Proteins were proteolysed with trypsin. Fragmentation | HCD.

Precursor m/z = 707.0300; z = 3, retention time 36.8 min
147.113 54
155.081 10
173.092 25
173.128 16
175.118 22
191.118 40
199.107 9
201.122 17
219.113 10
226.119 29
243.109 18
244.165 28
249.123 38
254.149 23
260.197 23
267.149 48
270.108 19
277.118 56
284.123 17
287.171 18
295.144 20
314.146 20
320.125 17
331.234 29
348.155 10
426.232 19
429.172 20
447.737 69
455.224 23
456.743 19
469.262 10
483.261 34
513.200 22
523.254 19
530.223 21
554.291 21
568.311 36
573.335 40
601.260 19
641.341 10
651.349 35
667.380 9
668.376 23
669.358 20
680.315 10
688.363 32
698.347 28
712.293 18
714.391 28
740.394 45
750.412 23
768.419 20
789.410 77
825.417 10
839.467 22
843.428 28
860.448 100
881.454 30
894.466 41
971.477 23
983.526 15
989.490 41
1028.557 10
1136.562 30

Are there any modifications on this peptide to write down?
Yes, the peptide carries carbamylation on the N-terminus.

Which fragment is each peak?
y1 +K at 147.113, y2 +I at 260.197, y3 +A at 331.234, y5 +NQ at 573.335, y5++ at 287.171, y6 +D at 688.363, y7 +T at 789.410, y8 +A at 860.448, y9 +E at 989.490, y10 +F at 1136.562, b7 at 698.347, b9++ +LT at 456.743, y8-NH3 at 843.428, y9-H2O at 971.477, b2-H2O at 226.119, b9-H2O at 894.466, b9-H2O++ at 447.737, b10-H2O++ at 483.261, int GP at 155.081, int TA at 173.092, int AF-CO at 191.118, int AF at 219.113, int NQ at 243.109, int FE-CO at 249.123, int GPD at 270.108, int FE at 277.118, int NQA at 314.146, int AFE at 348.155, int DNQA at 429.172

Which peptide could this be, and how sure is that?
1) [+43.0058]-TVKGPDGLTAFEATDNQAIK (prob. 0.99)

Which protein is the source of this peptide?
Myotrophin (MTPN, P58546), residues 95 to 114.